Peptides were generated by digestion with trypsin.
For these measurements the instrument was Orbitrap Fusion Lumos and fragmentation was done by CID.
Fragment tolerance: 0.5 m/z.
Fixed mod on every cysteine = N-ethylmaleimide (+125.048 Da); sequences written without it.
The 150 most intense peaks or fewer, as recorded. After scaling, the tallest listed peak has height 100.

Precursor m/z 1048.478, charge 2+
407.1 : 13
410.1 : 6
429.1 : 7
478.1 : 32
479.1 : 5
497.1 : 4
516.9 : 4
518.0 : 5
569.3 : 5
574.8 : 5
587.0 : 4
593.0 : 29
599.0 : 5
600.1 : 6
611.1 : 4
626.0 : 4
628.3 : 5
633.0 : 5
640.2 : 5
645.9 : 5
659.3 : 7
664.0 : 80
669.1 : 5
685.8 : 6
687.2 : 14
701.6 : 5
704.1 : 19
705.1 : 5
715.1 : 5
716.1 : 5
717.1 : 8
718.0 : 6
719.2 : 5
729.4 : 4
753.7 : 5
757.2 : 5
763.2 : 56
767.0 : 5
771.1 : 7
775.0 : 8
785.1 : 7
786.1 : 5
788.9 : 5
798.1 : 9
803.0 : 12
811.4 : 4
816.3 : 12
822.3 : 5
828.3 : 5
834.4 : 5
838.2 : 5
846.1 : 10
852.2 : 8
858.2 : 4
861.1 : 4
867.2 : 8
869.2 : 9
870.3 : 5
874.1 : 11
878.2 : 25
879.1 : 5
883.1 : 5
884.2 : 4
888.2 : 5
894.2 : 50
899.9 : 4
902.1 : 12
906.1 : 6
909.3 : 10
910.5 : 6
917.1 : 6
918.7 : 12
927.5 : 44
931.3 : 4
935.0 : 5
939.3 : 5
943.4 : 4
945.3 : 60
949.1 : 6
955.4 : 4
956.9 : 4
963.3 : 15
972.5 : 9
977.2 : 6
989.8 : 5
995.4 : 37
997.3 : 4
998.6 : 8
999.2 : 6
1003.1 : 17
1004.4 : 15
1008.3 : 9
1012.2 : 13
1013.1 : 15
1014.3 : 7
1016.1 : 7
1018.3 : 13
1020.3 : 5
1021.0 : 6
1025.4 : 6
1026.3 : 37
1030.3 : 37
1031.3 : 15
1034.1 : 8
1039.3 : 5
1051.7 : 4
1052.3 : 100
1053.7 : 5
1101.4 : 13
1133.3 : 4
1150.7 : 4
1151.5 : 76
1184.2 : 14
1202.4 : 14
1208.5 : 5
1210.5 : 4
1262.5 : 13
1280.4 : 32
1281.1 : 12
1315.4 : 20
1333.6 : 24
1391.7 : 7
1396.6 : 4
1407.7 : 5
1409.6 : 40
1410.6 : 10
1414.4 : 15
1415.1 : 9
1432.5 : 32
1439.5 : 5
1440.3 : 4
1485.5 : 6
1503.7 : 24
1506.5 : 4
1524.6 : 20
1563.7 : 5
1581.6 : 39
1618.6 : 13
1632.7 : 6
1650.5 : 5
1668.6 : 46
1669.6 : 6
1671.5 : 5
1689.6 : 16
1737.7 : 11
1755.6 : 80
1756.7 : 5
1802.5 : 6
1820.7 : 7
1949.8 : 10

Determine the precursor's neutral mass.
2094.941 Da, from (m/z − 1.00728) × 2.

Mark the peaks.
407.1,y3+
478.1,y4+
593.0,y5+
664.0,y6+
763.2,y7+
894.2,y8+
995.4,y9+
1052.3,y10+
1151.5,y11+
1280.4,y12+
1409.6,y13+
1524.6,y14+
1581.6,y15+
1668.6,y16+
1755.6,y17+
878.2,y17++
963.3,y19++
687.2,b8+
816.3,b9+
945.3,b10+
1101.4,b12+
1202.4,b13+
1333.6,b14+
1432.5,b15+
1503.7,b16+
1618.6,b17+
1689.6,b18+
1820.7,b19+
1949.8,b20+
1133.3,y11-H2O+
1262.5,y12-H2O+
1506.5,y14-H2O+
1650.5,y16-H2O+
1737.7,y17-H2O+
410.1,b5-H2O+
497.1,b6-H2O+
1026.3,b11-H2O+
1315.4,b14-H2O+
1414.4,b15-H2O+
1485.5,b16-H2O+
1671.5,b18-H2O+
659.3,a8+
479.1,y4+ isotope
1410.6,y13+ isotope
1669.6,y16+ isotope
1756.7,y17+ isotope

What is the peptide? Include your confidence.
VAAVSSGDEEVGTMVADAMEK
Chance of being right: 99%